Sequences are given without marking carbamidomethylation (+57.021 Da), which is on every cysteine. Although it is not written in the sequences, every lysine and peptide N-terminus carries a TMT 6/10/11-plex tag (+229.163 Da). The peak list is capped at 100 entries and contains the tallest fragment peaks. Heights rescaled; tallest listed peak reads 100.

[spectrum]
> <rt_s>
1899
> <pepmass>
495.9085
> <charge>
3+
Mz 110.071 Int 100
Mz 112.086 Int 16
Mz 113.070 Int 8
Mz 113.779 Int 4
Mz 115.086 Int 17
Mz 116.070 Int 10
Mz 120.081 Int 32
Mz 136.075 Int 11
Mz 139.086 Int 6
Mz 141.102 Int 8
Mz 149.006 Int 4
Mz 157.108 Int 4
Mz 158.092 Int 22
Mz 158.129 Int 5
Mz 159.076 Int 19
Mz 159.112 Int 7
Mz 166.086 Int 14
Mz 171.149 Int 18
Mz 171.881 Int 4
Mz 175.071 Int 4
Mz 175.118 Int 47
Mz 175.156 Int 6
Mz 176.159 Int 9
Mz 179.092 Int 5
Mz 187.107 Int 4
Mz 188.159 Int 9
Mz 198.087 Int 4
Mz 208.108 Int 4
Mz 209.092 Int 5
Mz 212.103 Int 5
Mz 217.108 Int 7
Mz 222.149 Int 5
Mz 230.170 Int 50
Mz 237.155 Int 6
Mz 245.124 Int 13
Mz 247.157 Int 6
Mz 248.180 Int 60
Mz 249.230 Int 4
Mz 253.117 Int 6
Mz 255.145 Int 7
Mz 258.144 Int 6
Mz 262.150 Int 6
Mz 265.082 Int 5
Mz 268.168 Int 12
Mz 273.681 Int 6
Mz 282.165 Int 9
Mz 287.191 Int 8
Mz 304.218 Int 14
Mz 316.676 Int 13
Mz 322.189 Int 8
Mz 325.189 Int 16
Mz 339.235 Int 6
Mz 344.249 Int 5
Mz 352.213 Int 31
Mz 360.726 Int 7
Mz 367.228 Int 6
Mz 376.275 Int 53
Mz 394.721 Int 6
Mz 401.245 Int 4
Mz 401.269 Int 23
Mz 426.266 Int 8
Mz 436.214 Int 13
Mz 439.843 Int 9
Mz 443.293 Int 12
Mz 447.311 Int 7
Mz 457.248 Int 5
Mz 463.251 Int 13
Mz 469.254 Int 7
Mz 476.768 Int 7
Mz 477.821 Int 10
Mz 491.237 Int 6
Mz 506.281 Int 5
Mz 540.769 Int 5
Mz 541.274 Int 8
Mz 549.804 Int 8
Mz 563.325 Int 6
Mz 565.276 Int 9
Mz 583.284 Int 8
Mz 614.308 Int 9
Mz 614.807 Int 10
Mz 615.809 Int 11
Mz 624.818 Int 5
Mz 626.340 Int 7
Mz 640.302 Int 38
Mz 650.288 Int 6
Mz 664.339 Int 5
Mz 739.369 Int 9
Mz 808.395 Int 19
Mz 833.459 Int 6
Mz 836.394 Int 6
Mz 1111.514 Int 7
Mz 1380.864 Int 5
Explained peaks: 110.071 (immonium H), 112.086 (immonium R-NH3), 120.081 (immonium F), 157.108 (y(1)-H2O), 158.092 (y(1)-NH3), 175.118 (y(1)), 222.149 (b(2)++), 230.170 (cleaved tag), 245.124 (y(2)-NH3), 262.150 (y(2)), 282.165 (b(3)-NH3++), 287.191 (b(1)), 325.189 (b(4)-H3PO4++), 426.266 (b(2)-NH3), 436.214 (y(4)), 443.293 (b(2)), 463.251 (precursor-H3PO4+++), 476.768 (b(7)-H3PO4++), 563.325 (b(3)-NH3), 565.276 (y(5)-H2O), 583.284 (y(5)), 640.302 (y(6)), 739.369 (y(7)), 808.395 (y(8)-H3PO4)
Sequence: GRHS(ph)VGFSSSR
Match probability: 0.99
PTMs: phosphorylation on S4; Calculated mass: 1484.7088 Da; Precursor mass error: -3.5 ppm; Share of listed intensity explained: 42%; Bonds covered: 8 of 10; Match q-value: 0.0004; Source protein: Serine-rich coiled-coil domain-containing protein 1 (CCSER1, Q9C0I3); Protein positions: 113-123; Residues the ladder does not order: H3-S4

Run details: Sampled organism(s): Homo sapiens. Sample conditions: strain: KKU-100; material: biliary tract cancer cells; extract: IMAC phosphopeptide enrichment. Protease for the digest: trypsin. Instrument = Q Exactive.